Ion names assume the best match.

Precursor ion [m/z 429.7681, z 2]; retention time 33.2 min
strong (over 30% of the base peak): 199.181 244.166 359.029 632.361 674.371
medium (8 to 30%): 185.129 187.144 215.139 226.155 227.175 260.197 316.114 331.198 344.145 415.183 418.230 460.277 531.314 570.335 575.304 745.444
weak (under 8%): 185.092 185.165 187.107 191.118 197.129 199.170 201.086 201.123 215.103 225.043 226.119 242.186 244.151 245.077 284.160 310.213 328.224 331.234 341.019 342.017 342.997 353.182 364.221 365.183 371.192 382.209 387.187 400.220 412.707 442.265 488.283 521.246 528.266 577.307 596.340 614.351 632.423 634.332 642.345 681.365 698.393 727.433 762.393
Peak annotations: [(244.17, "y2 +PK"), (331.20, "y3 +S"), (418.23, "y4 +S"), (531.31, "y5 +L"), (632.36, "y6 +T"), (745.44, "y7 +I"), (227.18, "b2 +II"), (328.22, "b3 +T"), (226.16, "y2-H2O"), (400.22, "y4-H2O"), (614.35, "y6-H2O"), (727.43, "y7-H2O"), (364.22, "y7-H2O 2+"), (310.21, "b3-H2O"), (199.18, "a2"), (185.09, "int. SP"), (187.14, "int. IT-CO"), (197.13, "int. IT-H2O"), (201.12, "int. LS"), (215.14, "int. IT")]
Leading candidate: IITLSSPK
Est. probability: 0.99
PTMs: none
Share of listed intensity explained: 58%
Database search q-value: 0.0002
Protein: Phospho-2-dehydro-3-deoxyheptonate aldolase (aroF, Q8KDR4)
Likely interfering peptide: AIVDEALK (2+, m/z 429.75): b2 185.13, y2 260.20, y3 331.23, y4 460.28, b5 528.27, y5 575.30, y6 674.37

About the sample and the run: Sample origin: Chlorobaculum tepidum TLS. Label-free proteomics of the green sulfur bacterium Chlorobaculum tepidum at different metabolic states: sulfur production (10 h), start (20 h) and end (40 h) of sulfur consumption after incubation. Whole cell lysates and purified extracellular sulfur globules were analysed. The sample: material: extracellular sulfur globules; time: 20 hours post incubation. Proteins were cut into peptides with trypsin. Fragmentation was done with HCD.